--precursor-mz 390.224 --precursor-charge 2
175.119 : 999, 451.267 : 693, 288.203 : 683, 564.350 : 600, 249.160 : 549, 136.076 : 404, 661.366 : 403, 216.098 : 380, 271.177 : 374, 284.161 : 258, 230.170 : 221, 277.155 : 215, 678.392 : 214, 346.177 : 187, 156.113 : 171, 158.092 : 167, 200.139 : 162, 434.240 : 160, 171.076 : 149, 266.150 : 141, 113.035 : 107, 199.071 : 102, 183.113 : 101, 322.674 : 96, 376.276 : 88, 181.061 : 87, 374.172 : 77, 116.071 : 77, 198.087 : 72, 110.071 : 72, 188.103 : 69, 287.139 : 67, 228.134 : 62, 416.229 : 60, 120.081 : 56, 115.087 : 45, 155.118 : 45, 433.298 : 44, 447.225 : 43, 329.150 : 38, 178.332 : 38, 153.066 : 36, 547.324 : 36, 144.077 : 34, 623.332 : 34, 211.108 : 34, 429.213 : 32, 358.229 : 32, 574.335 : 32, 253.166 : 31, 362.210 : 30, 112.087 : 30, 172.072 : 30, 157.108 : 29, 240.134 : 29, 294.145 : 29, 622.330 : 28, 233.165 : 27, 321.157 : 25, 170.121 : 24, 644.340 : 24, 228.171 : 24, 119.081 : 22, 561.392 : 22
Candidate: GASLLYR
Probability correct: 35%
Competing matches: GASLIYR (35%)
These differ only by I and L, which have the same mass.
Observed mass: 778.433 Da
Peaks accounted for, taking the likeliest candidate: {"imm(R-NH3)": 112.087, "imm(Y)": 136.076, "y1-H2O": 157.108, "y1-NH3": 158.092, "y1": 175.119, "a3": 188.103, "b3-H2O": 198.087, "b3": 216.098, "y2-NH3": 321.157, "y3-NH3": 434.240, "y3": 451.267, "y4-NH3": 547.324, "y4": 564.350}

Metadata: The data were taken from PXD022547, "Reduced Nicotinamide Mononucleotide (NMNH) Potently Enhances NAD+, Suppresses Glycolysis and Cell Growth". Organism(s): Homo sapiens. Conditions of this sample: material: cultured cells. Proteins were subjected to digestion with trypsin. The fragmentation method was HCD, and the measurements were made on Orbitrap Fusion Lumos.